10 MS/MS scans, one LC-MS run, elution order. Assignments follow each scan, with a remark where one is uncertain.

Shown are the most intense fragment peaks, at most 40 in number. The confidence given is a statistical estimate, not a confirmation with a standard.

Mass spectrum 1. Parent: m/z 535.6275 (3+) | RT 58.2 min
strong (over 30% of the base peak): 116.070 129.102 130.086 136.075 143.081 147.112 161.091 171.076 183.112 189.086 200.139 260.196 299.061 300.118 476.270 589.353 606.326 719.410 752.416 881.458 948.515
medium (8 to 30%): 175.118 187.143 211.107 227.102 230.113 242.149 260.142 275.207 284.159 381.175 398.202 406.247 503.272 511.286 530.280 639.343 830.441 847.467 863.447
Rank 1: QVSTLQTQLAEMKK
Confidence: 0.99
Mass error: +0.2 ppm | Measured neutral mass: 1603.861 Da
Annotation:
129.102 y1-H2O
130.086 y1-NH3
147.112 y1
200.139 a2
211.107 b2-NH3
275.207 y2
398.202 b4-H2O
406.247 y3
511.286 b5-H2O
530.280 y9-NH3++
606.326 y5
639.343 b6-H2O
719.410 y6
830.441 y7-NH3
847.467 y7
948.515 y8
Probable second peptide in the scan: STEYLSELK, charge 2, m/z 535.27; its peaks: b2 189.086, y2 260.196, y4 476.270, y5 589.353, y6 752.416, y7 881.458

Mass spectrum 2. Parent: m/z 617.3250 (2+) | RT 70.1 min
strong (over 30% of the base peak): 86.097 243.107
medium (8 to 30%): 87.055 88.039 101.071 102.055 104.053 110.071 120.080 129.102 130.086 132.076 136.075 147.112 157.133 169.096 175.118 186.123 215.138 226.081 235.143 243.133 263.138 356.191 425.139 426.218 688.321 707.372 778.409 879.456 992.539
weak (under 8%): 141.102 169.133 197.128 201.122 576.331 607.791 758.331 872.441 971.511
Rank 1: VYVALPDAETR
Confidence: 0.90
Mass error: -3.8 ppm | Measured neutral mass: 1232.635 Da
Annotation:
86.097 L/I immonium
88.039 D immonium
102.055 E immonium
136.075 Y immonium
175.118 y1
235.143 a2
263.138 b2
688.321 y6
872.441 y8
971.511 y9

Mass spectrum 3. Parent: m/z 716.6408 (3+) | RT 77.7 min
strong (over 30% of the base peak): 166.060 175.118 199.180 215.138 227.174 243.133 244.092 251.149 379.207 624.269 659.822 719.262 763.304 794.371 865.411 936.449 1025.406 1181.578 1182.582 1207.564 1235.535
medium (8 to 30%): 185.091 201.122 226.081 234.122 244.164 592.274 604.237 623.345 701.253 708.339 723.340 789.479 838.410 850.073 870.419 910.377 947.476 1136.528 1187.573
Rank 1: KNDMDDPPPIDFGEGEEDK
Confidence: 0.90
Mass error: +0.2 ppm | Measured neutral mass: 2146.901 Da
Annotation:
226.081 internal GEG-H2O
244.092 internal GEG
604.237 b5
701.253 b6-H2O
719.262 b6
763.304 y7
910.377 y8
1025.406 y9
1235.535 y11

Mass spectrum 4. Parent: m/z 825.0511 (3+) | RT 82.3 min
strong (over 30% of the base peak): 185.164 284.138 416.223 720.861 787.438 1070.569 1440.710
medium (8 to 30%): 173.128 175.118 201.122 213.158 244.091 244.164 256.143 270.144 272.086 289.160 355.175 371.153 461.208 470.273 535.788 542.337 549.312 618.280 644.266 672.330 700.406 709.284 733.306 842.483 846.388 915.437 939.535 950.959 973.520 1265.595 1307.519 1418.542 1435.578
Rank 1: SSDPWASNSTPASDPWSSAAARPK
Confidence: 0.90
Mass error: +0.4 ppm | Measured neutral mass: 2472.131 Da
Annotation:
244.164 y2
270.144 internal TPA
272.086 b3-H2O
355.175 internal PWA
371.153 internal PASD
535.788 y10++
542.337 y5
644.266 b6
672.330 y13++
700.406 y7
720.861 y14++
787.438 y8
915.437 y18++
950.959 y19++
973.520 y9
1070.569 y10
1440.710 y14

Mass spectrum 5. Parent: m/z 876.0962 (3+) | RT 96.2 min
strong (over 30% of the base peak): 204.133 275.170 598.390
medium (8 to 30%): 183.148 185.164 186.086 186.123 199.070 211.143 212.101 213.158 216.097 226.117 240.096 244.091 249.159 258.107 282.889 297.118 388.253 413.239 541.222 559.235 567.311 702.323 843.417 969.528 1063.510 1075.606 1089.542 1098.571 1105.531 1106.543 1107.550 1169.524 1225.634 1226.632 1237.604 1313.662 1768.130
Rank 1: ESENVSTPLVEQSQEEQNPLIAGK
Confidence: 0.90
Mass error: -3.9 ppm | Measured neutral mass: 2625.267 Da
Annotation:
183.148 internal PL-CO
185.164 internal LV-CO
186.123 y2-H2O
199.070 b2-H2O
204.133 y2
211.143 internal PL
212.101 internal NP
213.158 internal LV
216.097 internal QS
240.096 internal EQ-H2O
244.091 internal EN
258.107 internal EQ
275.170 y3
388.253 y4
541.222 b5-H2O
559.235 b5
567.311 internal PLVEQ
598.390 y6
969.528 y9
1098.571 y10
1226.632 y11
1313.662 y12

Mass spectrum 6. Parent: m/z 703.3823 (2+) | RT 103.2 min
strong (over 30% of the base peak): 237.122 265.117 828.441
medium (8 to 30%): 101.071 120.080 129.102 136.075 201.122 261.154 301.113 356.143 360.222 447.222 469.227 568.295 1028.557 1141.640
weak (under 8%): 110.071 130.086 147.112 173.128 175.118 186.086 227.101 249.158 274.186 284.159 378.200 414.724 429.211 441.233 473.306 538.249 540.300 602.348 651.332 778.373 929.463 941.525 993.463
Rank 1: TYISLPEEIVNK
Confidence: 0.99
Mass error: +0.0 ppm | Measured neutral mass: 1404.750 Da
Annotation:
129.102 y1-H2O
130.086 y1-NH3
136.075 Y immonium
147.112 y1
173.128 internal IS-CO
201.122 internal IS
227.101 internal PE
237.122 a2
261.154 y2
265.117 b2
356.143 internal PEE
360.222 y3
378.200 b3
414.724 y7++
447.222 b4-H2O
469.227 internal LPEE
473.306 y4
568.295 internal PEEIV
602.348 y5
828.441 y7
941.525 y8
1028.557 y9
1141.640 y10

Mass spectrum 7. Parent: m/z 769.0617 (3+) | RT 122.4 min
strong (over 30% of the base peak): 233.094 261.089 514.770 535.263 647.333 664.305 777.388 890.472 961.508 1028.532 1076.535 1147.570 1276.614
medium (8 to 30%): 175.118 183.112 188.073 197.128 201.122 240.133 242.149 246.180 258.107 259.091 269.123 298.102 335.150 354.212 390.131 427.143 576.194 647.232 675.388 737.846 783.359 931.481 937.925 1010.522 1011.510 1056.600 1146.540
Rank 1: GSLGYGQDSVLSLPGNIGTQDVK
Confidence: 0.60
Measured neutral mass: 2304.163 Da
Annotation:
240.133 b3-H2O
246.180 y2
269.123 internal PGN
514.770 y10++
647.333 y6
931.481 y9
1010.522 y10-H2O
1011.510 y10-NH3
1028.532 y10
1146.540 b12-H2O

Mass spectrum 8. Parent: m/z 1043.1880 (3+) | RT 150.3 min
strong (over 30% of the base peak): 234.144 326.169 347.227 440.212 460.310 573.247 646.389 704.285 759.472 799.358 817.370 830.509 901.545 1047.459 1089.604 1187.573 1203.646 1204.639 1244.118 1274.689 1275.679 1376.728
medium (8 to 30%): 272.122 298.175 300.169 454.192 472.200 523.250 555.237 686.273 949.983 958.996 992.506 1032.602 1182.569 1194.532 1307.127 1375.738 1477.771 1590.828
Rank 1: TTSEATMLETFPDINTTANGMAALWLLSK
Confidence: 0.90
Mass error: +5.4 ppm | Measured neutral mass: 3126.542 Da
Annotation:
234.144 y2
272.122 b3-H2O
300.169 internal LW
326.169 internal PDI
347.227 y3
440.212 internal PDIN
460.310 y4
472.200 b5-H2O
573.247 b6-H2O
646.389 y5
704.285 b7-H2O
759.472 y6
817.370 b8-H2O
830.509 y7
901.545 y8
949.983 y18-NH3++
1047.459 b10-H2O
1089.604 y10
1194.532 b11-H2O
1203.646 y11
1274.689 y12
1375.738 y13
1590.828 y15

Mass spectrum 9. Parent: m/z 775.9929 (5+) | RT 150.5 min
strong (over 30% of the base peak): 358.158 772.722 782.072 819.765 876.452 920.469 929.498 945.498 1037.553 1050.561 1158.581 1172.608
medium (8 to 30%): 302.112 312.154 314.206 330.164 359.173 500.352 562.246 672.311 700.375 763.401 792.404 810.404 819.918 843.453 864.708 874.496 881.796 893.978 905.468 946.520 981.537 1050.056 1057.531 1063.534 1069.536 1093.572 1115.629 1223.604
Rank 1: NLMANGAPFTTDWLGTSPLHLAAQHGHYSTADVLLR
Confidence: 0.90
Mass error: +1.8 ppm | Measured neutral mass: 3874.928 Da
Annotation:
359.173 b3
500.352 y4
562.246 internal PFTTD
672.311 b7
700.375 y19+++
782.072 y22+++
819.765 y23+++
819.918 y15++
874.496 y8
876.452 y16++
881.796 y24+++
1037.553 y9
1050.056 y19++
1050.561 y19++ isotope
1093.572 y20++
1172.608 y22++

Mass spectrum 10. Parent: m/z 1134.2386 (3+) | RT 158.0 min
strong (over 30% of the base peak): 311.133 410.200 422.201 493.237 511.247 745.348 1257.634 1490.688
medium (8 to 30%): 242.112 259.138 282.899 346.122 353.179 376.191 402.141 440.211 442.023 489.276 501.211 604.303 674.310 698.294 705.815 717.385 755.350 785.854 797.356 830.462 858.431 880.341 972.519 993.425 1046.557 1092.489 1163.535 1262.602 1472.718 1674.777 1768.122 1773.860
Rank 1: [-17.0265]-QIQSAYALLTEVQQAVSDSQPDSQILDLSNR
Confidence: 0.99
Mass error: +4.3 ppm | Measured neutral mass: 3399.694 Da
Annotation:
353.179 b3
376.191 y3
422.201 b4-H2O
440.211 b4
489.276 y4
493.237 b5-H2O
511.247 b5
604.303 y5
674.310 b6
717.385 y6
745.348 b7
830.462 y7
858.431 b8
1257.634 y11
1472.718 y13
1674.777 y15
1773.860 y16

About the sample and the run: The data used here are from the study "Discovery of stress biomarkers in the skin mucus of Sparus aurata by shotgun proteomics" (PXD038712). Species: Sparus aurata. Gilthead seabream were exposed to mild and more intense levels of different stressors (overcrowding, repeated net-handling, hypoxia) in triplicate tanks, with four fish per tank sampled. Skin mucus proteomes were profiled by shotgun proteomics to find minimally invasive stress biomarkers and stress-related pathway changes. Sample details: material: skin mucus; treatment: hypoxia. Peptides were produced with trypsin as the protease. The experiment used Q Exactive as its mass spectrometer.